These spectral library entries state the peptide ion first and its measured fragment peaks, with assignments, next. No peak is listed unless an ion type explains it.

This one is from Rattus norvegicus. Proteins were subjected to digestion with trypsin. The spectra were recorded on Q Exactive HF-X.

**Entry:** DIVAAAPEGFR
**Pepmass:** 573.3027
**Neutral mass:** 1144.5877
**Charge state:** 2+
mass,I(rel),annotation
201.120,999,a2
213.160,27,int. IV
227.100,38,int. PE
229.120,642,b2
242.150,129,int. VAA
303.150,78,y5^2+
328.190,258,b3
379.210,164,y3
399.220,81,b4
470.260,39,b5
588.280,139,y5-NH3
605.300,568,y5
676.340,337,y6
747.380,539,y7
818.410,718,y8
917.480,311,y9
END
Confidence: very high, 99%

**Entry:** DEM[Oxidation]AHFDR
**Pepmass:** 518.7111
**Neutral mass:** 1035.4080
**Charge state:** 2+
mass,I(rel),annotation
217.080,715,a2
245.080,492,b2
287.640,603,y4^2+
323.160,131,y5^2+
364.680,438,y6-CH4SO^2+
374.100,107,b3-H2O
392.110,320,b3
396.680,222,y6^2+
420.190,440,y3-NH3
437.210,898,y3
452.190,124,y7-H2O^2+
486.710,806,parent-CH4SO^2+
574.270,999,y4
645.310,879,y5
728.350,599,y6-CH4SO
792.350,141,y6
END
Confidence: high, 95%

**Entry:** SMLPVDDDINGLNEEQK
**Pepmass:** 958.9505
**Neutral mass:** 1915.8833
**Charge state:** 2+
mass,I(rel),annotation
219.080,999,b2
257.160,131,y2-H2O
258.140,150,y2-NH3
275.170,122,y2
332.160,179,b3
386.200,133,y3-H2O
404.220,103,y3
427.180,255,int. PVDD
533.250,172,y4
542.210,495,int. PVDDD
647.300,416,y5
793.370,293,y14^2+
793.870,348,y14^2+ 13C
817.410,345,y7
914.420,120,y8-NH3
931.450,476,y8
1159.550,116,y10
1274.580,156,y11
1389.620,370,y12
1488.680,89,y13
1489.680,132,y13 13C
1585.730,400,y14
END
Confidence: very high, 99%

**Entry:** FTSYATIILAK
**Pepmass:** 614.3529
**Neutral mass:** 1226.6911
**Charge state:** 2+
mass,I(rel),annotation
215.140,98,int. TI
218.150,268,y2
221.130,999,a2
231.110,509,b2-H2O
249.120,352,b2
318.140,354,b3-H2O
322.140,66,int. SYA
331.230,383,y3
336.150,66,b3
399.260,181,int. ATII
423.190,139,int. TSYA
444.320,372,y4
557.400,117,y5
658.450,371,y6
729.490,449,y7
892.550,192,y8
961.580,56,y9-H2O
979.580,446,y9
1080.640,90,y10
END
Confidence: very high, 99%

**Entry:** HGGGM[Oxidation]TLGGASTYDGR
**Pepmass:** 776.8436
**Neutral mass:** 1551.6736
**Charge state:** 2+
mass,I(rel),annotation
215.110,55,y2-NH3
232.140,999,y2
234.100,144,b3-H2O
252.110,95,b3
309.130,126,b4
364.170,43,b8^2+
392.170,107,b5-CH4SO
456.160,72,b5
493.210,55,y4-NH3
557.210,52,b6
606.300,83,b7-CH4SO
611.280,47,y5
670.300,52,b7
698.310,112,y6
727.330,53,b8
767.840,162,parent-H2O^2+
768.330,141,parent-NH3^2+
826.370,135,y8
883.390,559,y9
996.480,253,y10
1097.520,197,y11
1237.580,92,y13-CH4SO
1257.550,109,b14-CH4SO
1294.600,280,y14-CH4SO
1321.550,73,b14
1351.620,326,y15-CH4SO
1358.600,75,y14
1415.630,132,y15
END
Confidence: very high, 99%